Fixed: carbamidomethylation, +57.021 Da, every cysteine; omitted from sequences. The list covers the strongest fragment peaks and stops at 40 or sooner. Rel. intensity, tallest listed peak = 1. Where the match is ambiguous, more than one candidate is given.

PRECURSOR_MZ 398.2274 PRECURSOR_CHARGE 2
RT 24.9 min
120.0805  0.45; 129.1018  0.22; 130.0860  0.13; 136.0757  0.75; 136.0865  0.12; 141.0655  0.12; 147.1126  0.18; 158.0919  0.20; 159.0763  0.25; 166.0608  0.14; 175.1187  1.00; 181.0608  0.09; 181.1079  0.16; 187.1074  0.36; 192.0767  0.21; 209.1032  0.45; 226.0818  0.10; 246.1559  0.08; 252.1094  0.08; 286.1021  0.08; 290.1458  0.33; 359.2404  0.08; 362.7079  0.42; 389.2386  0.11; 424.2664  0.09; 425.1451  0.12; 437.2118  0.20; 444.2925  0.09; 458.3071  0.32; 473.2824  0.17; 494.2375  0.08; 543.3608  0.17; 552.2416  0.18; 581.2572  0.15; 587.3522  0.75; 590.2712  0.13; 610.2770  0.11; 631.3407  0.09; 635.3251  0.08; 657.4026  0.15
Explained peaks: {"175.1187": "y1 +R", "359.2404": "y3 +AL", "458.3071": "y4 +V", "587.3522": "y5 +E", "362.7079": "y6 2+ +H", "209.1032": "b2 +AH", "437.2118": "b4 +EV", "158.0919": "y1-NH3", "181.1079": "a2"}
Sequence: AHEVALR (99%)
Mods: none; Monoisotopic mass: 794.4399 Da; Error: +0.5 ppm; Explained intensity: 40%; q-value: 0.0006; Organism: Homo sapiens; Measured neutral mass: 794.440 Da; Order not shown by the fragments: A5-L6

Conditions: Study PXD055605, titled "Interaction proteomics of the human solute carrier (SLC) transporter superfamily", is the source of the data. Biological source: Homo sapiens. Recorded for this sample: strain: HEK 293 Jump In T-REx; material: cells; genotype: overexpression of strep-HA-tagged SLC15A3; treatment: doxycycline induction; dose: 1 µg/mL doxycycline; time: 24 h induction; medium: high-glucose DMEM with 10% FBS; extract: StrepTactin affinity purification. Proteolytic enzyme: trypsin. Acquisition: HCD on Q Exactive.